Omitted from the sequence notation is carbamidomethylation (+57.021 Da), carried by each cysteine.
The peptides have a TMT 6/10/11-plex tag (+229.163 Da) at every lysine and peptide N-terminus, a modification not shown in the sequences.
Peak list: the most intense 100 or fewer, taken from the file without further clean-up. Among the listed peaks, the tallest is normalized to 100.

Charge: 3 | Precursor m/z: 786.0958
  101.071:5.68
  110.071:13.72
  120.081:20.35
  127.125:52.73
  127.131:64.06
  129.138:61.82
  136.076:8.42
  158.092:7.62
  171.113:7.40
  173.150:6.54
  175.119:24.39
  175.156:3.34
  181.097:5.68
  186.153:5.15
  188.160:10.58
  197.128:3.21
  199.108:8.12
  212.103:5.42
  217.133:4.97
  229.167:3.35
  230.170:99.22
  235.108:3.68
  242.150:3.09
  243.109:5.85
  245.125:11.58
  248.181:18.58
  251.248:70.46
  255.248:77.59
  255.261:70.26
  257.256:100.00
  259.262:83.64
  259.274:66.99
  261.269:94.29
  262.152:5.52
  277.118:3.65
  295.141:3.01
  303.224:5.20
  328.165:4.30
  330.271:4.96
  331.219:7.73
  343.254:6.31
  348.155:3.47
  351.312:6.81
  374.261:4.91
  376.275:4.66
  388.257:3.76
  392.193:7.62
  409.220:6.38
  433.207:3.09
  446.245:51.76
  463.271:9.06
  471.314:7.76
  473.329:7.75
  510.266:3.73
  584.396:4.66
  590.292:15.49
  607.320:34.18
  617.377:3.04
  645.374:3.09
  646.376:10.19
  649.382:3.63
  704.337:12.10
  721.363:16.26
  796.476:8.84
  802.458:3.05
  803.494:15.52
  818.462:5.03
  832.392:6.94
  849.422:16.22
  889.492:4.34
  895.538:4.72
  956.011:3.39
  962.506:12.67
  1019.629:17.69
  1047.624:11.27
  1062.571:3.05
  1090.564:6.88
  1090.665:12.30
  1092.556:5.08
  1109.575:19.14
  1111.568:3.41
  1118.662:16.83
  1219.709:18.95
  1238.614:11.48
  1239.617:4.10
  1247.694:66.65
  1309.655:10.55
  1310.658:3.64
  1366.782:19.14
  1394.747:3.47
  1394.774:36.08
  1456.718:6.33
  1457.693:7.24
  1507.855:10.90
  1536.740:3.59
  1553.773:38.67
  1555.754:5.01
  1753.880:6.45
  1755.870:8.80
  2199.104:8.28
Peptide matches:
- TDKPFAEFLQNPTFSR (0.99)
Mods: only the fixed ones
Chemical formula: C103[13C]8H168N24[15N]2O30
Theoretical neutral mass: 2355.2629 Da
Precursor mass error: +1.1 ppm
Bonds covered: 15 of 15
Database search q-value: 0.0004
Protein match: Oligomycin sensitivity conferral protein (MGAL_10B052237, A0A8B6F8A8)
Organism: Mytilus galloprovincialis
Order not shown by the fragments: none
Peaks accounted for:
m/z 101.071: imm Q
m/z 120.081: imm F
m/z 127.125: tag reporter
m/z 127.131: tag reporter
m/z 129.138: tag reporter
m/z 158.092: y1-NH3
m/z 175.119: y1
m/z 230.170: intact tag
m/z 245.125: y2-NH3
m/z 262.152: y2
m/z 303.224: a1
m/z 331.219: b1
m/z 348.155: internal FAE
m/z 392.193: y3-NH3
m/z 409.220: y3
m/z 433.207: internal PTFS
m/z 446.245: b2
m/z 510.266: y4
m/z 590.292: y5-NH3
m/z 607.320: y5
m/z 704.337: y6-NH3
m/z 721.363: y6
m/z 818.462: b10²⁺
m/z 832.392: y7-NH3
m/z 849.422: y7
m/z 962.506: y8
m/z 1019.629: a5
m/z 1047.624: b5
m/z 1090.665: a6
m/z 1092.556: y9-NH3
m/z 1109.575: y9
m/z 1118.662: b6
m/z 1219.709: a7
m/z 1238.614: y10
m/z 1239.617: y10+i
m/z 1247.694: b7
m/z 1309.655: y11
m/z 1310.658: y11+i
m/z 1366.782: a8
m/z 1394.774: b8
m/z 1456.718: y12
m/z 1507.855: b9
m/z 1536.740: y13-NH3
m/z 1553.773: y13

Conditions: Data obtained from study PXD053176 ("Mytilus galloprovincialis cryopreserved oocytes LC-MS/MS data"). The biological material was derived from Mytilus galloprovincialis. The sample: material: oocytes; multiplexed conditions: seawater control, DMSO 1.5 M, ethylene glycol 1.5 M, each cryoprotectant with flash freezing or monitored slow freezing; fraction: 8. Digestion protease: trypsin. Data were collected on LTQ Orbitrap Elite.